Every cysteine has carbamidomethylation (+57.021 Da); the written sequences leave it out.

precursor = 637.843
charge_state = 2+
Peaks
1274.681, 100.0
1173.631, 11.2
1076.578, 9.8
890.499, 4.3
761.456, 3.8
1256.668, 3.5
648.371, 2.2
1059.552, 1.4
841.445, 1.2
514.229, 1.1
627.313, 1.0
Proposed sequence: TPWELK[hydroxyisobutyryl]WTK
Est. probability: 90%
Modified residues: hydroxyisobutyrylation on K6; Elemental formula: C62H91N13O16; Share of listed intensity explained: 97%; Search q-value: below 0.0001; Precursor neutral mass: 1273.671 Da
Fragment assignments: 648.371 y4, 761.456 y5, 890.499 y6, 1076.578 y7, 1173.631 y8, 514.229 b4, 627.313 b5, 841.445 b6, 1059.552 y7-NH3, 1274.681 p

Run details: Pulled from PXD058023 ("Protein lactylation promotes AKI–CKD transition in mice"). Source organism: Mus musculus. Sample conditions: material: kidney. The digest was prepared with trypsin. The measurements were made on timsTOF Pro. Fragment m/z values are singly charged equivalents where a charge could be assigned, and as recorded otherwise.